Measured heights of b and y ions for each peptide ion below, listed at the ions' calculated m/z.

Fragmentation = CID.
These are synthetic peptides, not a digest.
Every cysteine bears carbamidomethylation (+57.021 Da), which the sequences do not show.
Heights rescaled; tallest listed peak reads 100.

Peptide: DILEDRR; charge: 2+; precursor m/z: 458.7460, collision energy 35
BEGIN PEAKS
175.119 / 11 y1
229.118 / 12 b2
288.148 / 2 y4^2
331.220 / 47 y2
342.202 / 9 b3
344.690 / 9 y5^2
401.233 / 100 y6^2
446.247 / 4 y3
471.245 / 6 b4
575.290 / 2 y4
586.272 / 14 b5
688.374 / 2 y5
742.373 / 5 b6
END PEAKS

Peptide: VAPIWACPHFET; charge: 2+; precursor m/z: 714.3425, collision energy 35
BEGIN PEAKS
249.108 / 1 y2
268.166 / 1 b3
381.250 / 1 b4
395.663 / 1 y6^2
396.177 / 1 y3
431.182 / 1 y7^2
516.758 / 1 b9^2
524.221 / 1 y8^2
533.235 / 1 y4
567.329 / 5 b5
580.763 / 1 y9^2
590.292 / 1 b10^2
629.290 / 100 y10^2
630.288 / 10 y5
638.366 / 10 b6
654.813 / 6 b11^2
664.808 / 3 y11^2
790.319 / 11 y6
798.397 / 5 b7
861.356 / 8 y7
895.449 / 1 b8
1032.508 / 1 b9
1047.435 / 9 y8
1160.519 / 1 y9
1179.577 / 1 b10
1257.572 / 3 y10
1308.619 / 1 b11
1328.609 / 1 y11
END PEAKS

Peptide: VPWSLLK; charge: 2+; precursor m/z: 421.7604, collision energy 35
BEGIN PEAKS
147.113 / 1 y1
197.128 / 4 b2
230.660 / 1 y4^2
260.197 / 1 y2
323.700 / 4 y5^2
372.226 / 100 y6^2
373.281 / 1 y3
383.208 / 1 b3
460.313 / 2 y4
470.240 / 1 b4
583.324 / 1 b5
646.392 / 19 y5
696.408 / 2 b6
743.445 / 14 y6
END PEAKS

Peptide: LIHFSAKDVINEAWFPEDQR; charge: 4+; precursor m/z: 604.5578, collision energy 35
BEGIN PEAKS
175.119 / 1 y1
227.175 / 1 b2
256.155 / 1 b4^2
274.127 / 1 y4^2
303.178 / 9 y2
322.654 / 56 y5^2
335.190 / 1 b6^2
364.234 / 1 b3
375.554 / 1 b10^3
396.188 / 31 y6^2
399.237 / 1 b7^2
413.568 / 1 b11^3
418.204 / 3 y3
456.582 / 5 b12^3
456.751 / 5 b8^2
489.227 / 11 y7^2
506.285 / 1 b9^2
511.303 / 1 b4
547.247 / 8 y4
562.827 / 2 b10^2
589.267 / 1 y9^2
591.310 / 29 b15^3
619.848 / 2 b11^2
635.643 / 1 y16^3
644.300 / 91 y5
646.289 / 6 y10^2
669.372 / 1 b6
684.370 / 14 b12^2
684.666 / 14 y17^3
702.831 / 1 y11^2
705.018 / 1 b18^3
719.888 / 48 b13^2
730.352 / 1 y18^3
752.365 / 1 y12^2
791.368 / 14 y6
797.467 / 1 b7
809.878 / 1 y13^2
812.928 / 100 b14^2
886.462 / 60 b15^2
909.444 / 1 y15^2
912.494 / 1 b8
977.448 / 5 y7
999.510 / 1 b17^2
1011.562 / 1 b9
1026.495 / 1 y17^2
1048.485 / 1 y8
1095.024 / 1 y18^2
1124.646 / 1 b10
1238.689 / 1 b11
1367.732 / 1 b12
1438.769 / 1 b13
END PEAKS

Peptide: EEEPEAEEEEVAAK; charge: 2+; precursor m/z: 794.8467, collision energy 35
BEGIN PEAKS
259.092 / 1 b2
289.187 / 6 y3
388.135 / 10 b3
388.195 / 10 y7^2
388.255 / 10 y4
485.188 / 1 b4
488.235 / 1 y9^2
517.298 / 4 y5
552.756 / 1 y10^2
601.283 / 100 y11^2
614.230 / 2 b5
646.341 / 9 y6
665.804 / 12 y12^2
685.268 / 5 b6
730.325 / 1 y13^2
775.383 / 27 y7
814.310 / 4 b7
904.426 / 28 y8
943.353 / 2 b8
975.463 / 25 y9
1072.395 / 1 b9
1104.505 / 4 y10
1201.438 / 60 b10
1201.558 / 60 y11
1300.506 / 4 b11
1330.601 / 6 y12
1371.543 / 3 b12
1442.581 / 3 b13
1459.643 / 1 y13
END PEAKS

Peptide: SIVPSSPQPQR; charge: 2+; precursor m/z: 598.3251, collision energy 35
BEGIN PEAKS
175.119 / 1 y1
201.123 / 7 b2
300.192 / 11 b3
303.178 / 1 y2
313.174 / 1 y5^2
356.690 / 1 y6^2
397.245 / 1 b4
400.206 / 5 y7^2
400.230 / 5 y3
448.733 / 100 y8^2
484.277 / 1 b5
498.267 / 36 y9^2
528.289 / 1 y4
571.309 / 3 b6
625.342 / 8 y5
668.361 / 1 b7
712.374 / 2 y6
796.420 / 3 b8
799.406 / 2 y7
893.473 / 1 b9
896.458 / 56 y8
995.527 / 2 y9
1021.531 / 1 b10
END PEAKS

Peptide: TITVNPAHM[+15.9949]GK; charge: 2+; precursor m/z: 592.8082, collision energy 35
BEGIN PEAKS
204.134 / 3 y2
215.139 / 18 b2
280.136 / 1 y5^2
316.187 / 19 b3
328.663 / 1 y6^2
351.170 / 13 y3
385.684 / 17 y7^2
415.255 / 7 b4
417.727 / 1 b8^2
435.219 / 4 y8^2
485.742 / 100 y9^2
488.229 / 12 y4
491.245 / 1 b9^2
519.755 / 5 b10^2
529.298 / 17 b5
542.284 / 7 y10^2
559.266 / 10 y5
626.351 / 1 b6
656.318 / 97 y6
697.388 / 2 b7
770.361 / 92 y7
834.447 / 12 b8
869.430 / 24 y8
970.477 / 61 y9
981.482 / 5 b9
1038.504 / 5 b10
1083.562 / 1 y10
END PEAKS

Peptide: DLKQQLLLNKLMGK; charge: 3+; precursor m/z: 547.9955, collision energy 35
BEGIN PEAKS
147.113 / 1 y1
168.091 / 1 y3^2
204.134 / 5 y2
224.633 / 1 y4^2
229.118 / 6 b2
243.140 / 4 b4^2
288.681 / 1 y5^2
307.169 / 2 b5^2
335.175 / 7 y3
345.702 / 4 y6^2
357.213 / 4 b3
420.253 / 5 b7^2
448.259 / 13 y4
458.786 / 6 y8^2
476.795 / 3 b8^2
485.272 / 8 b4
515.328 / 9 y9^2
533.816 / 5 b9^2
576.354 / 9 y5
579.357 / 9 y10^2
597.864 / 5 b10^2
613.330 / 16 b5
643.387 / 51 y11^2
654.406 / 7 b11^2
690.397 / 41 y6
707.434 / 100 y12^2
719.926 / 4 b12^2
726.414 / 22 b6
748.437 / 7 b13^2
763.976 / 2 y13^2
803.481 / 45 y7
839.499 / 12 b7
916.565 / 14 y8
952.583 / 3 b8
1029.649 / 2 y9
1066.625 / 1 b9
1157.708 / 1 y10
1194.720 / 1 b10
1285.766 / 1 y11
1307.805 / 1 b11
1413.861 / 1 y12
END PEAKS

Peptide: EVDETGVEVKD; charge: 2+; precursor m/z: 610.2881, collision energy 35
BEGIN PEAKS
229.118 / 5 b2
262.140 / 45 y2
295.163 / 1 y5^2
344.145 / 1 b3
361.208 / 23 y3
374.198 / 1 y7^2
473.188 / 7 b4
490.251 / 100 y4
496.233 / 7 y9^2
543.769 / 12 b10^2
545.767 / 2 y10^2
574.235 / 6 b5
589.319 / 7 y5
631.257 / 7 b6
646.341 / 48 y6
730.325 / 19 b7
747.388 / 38 y7
859.368 / 10 b8
876.431 / 8 y8
958.436 / 40 b9
991.458 / 33 y9
1086.531 / 1 b10
1090.526 / 1 y10
END PEAKS

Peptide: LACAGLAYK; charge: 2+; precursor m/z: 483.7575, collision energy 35
BEGIN PEAKS
147.113 / 2 y1
185.128 / 24 b2
276.163 / 1 y5^2
310.176 / 8 y2
345.159 / 25 b3
381.213 / 9 y3
391.697 / 99 y7^2
416.196 / 9 b4
427.215 / 9 y8^2
473.218 / 2 b5
494.297 / 3 y4
551.319 / 33 y5
586.302 / 5 b6
622.356 / 44 y6
657.339 / 5 b7
782.387 / 100 y7
820.402 / 6 b8
853.424 / 13 y8
END PEAKS

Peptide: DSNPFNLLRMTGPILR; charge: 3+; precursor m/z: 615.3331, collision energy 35
BEGIN PEAKS
175.119 / 1 y1
201.147 / 1 y3^2
203.066 / 2 b2
249.674 / 2 y4^2
278.184 / 1 y5^2
288.203 / 1 y2
317.109 / 2 b3
328.708 / 1 y6^2
394.228 / 1 y7^2
401.287 / 1 y3
414.162 / 1 b4
498.340 / 21 y4
529.275 / 20 b9^2
555.361 / 32 y5
561.230 / 2 b5
585.363 / 8 y10^2
594.795 / 9 b10^2
642.384 / 10 y11^2
645.319 / 17 b11^2
656.409 / 10 y6
673.830 / 17 b12^2
675.273 / 3 b6
715.919 / 7 y12^2
722.356 / 1 b13^2
764.445 / 100 y13^2
778.898 / 1 b14^2
787.449 / 10 y7
788.357 / 6 b7
821.466 / 35 y14^2
835.440 / 2 b15^2
864.983 / 1 y15^2
901.441 / 2 b8
943.551 / 1 y8
1056.635 / 1 y9
1057.542 / 1 b9
1169.719 / 1 y10
1188.583 / 1 b10
1289.631 / 1 b11
1346.652 / 1 b12
1430.830 / 1 y12
1443.705 / 1 b13
END PEAKS

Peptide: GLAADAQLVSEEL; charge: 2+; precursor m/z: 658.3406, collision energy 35
BEGIN PEAKS
242.150 / 5 b3
261.145 / 8 y2
313.187 / 4 b4
390.187 / 2 y3
428.214 / 9 b5
477.219 / 54 y4
499.251 / 14 b6
576.288 / 13 y5
627.310 / 24 b7
689.372 / 21 y6
740.394 / 16 b8
817.430 / 9 y7
839.462 / 100 b9
888.467 / 6 y8
926.494 / 6 b10
1003.494 / 6 y9
1055.537 / 8 b11
1074.531 / 3 y10
1145.568 / 1 y11
1184.579 / 14 b12
1258.652 / 1 y12
END PEAKS

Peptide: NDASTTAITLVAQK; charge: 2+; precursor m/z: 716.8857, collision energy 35
BEGIN PEAKS
230.077 / 19 b2
275.171 / 9 y2
301.114 / 39 b3
346.208 / 73 y3
388.146 / 18 b4
422.269 / 5 y8^2
445.277 / 90 y4
489.194 / 7 b5
523.316 / 2 y10^2
558.361 / 41 y5
566.832 / 3 y11^2
590.242 / 15 b6
602.351 / 8 y12^2
659.409 / 100 y6
661.279 / 39 b7
772.493 / 89 y7
774.363 / 40 b8
843.530 / 68 y8
875.411 / 24 b9
944.578 / 57 y9
988.495 / 30 b10
1045.625 / 57 y10
1087.563 / 66 b11
1132.657 / 68 y11
1158.600 / 16 b12
1203.694 / 23 y12
1286.659 / 18 b13
1318.721 / 1 y13
END PEAKS